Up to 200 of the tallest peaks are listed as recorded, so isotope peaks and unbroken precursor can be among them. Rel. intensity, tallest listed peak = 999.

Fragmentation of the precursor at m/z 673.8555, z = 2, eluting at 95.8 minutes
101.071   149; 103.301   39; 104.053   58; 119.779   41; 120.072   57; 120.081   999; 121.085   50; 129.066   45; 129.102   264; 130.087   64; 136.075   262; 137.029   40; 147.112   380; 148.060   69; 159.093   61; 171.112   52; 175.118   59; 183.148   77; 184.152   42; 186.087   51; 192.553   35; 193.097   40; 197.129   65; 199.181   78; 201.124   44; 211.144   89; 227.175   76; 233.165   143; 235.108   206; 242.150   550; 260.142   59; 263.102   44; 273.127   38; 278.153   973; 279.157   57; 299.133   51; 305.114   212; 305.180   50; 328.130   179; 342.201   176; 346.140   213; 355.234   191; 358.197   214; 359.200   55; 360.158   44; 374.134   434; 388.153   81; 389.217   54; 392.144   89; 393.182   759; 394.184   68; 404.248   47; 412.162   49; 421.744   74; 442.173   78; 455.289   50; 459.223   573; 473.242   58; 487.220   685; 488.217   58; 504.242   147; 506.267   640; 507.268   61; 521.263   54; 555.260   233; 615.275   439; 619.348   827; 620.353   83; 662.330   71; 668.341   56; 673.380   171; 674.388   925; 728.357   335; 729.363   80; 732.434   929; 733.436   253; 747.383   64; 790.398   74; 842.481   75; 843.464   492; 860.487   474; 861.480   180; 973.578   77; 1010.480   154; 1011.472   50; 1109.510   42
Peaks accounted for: 147.112 = y1 +K; 278.153 = y2 +M; 393.182 = y3 +D; 506.267 = y4 +I; 619.348 = y5 +L; 732.434 = y6 +L; 860.487 = y7 +Q; 973.578 = y8 +L; 374.134 = b3 +(pyro)-QDF; 487.220 = b4 +L; 615.275 = b5 +Q; 728.357 = b6 +L; 129.102 = y1-H2O; 130.087 = y1-NH3; 260.142 = y2-H2O; 842.481 = y7-H2O; 843.464 = y7-NH3; 421.744 = y7-H2O++; 346.140 = a3; 459.223 = a4; 199.181 = int LL-CO; 227.175 = int LL; 235.108 = int DF-CO; 242.150 = int LQ; 263.102 = int DF; 342.201 = int LID; 355.234 = int LQL; 360.158 = int IDM; 389.217 = int FLQ; 455.289 = int LLID; 473.242 = int LIDM; 504.242 = int DFLQ; 101.071 = Q immonium; 104.053 = M immonium; 120.081 = F immonium; 121.085 = F immonium M+1; 279.157 = y2 M+1; 394.184 = y3 M+1; 507.268 = y4 M+1; 620.353 = y5 M+1; 729.363 = b6 M+1; 733.436 = y6 M+1
Hits:
#1 (pyro)-QDFLQLLIDMK [99%]
Elemental formula: C62H99N13O18S; Mass error: +0.9 ppm; Protein: Cytochrome P450 (PSYICH_LOCUS5628, A0A9P0CM23); Measured neutral mass: 1345.696 Da

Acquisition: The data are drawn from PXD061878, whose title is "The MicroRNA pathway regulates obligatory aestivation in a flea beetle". Derived from Psylliodes chrysocephalus. Digestion protease: trypsin. Instrument: Q Exactive; fragmentation: HCD.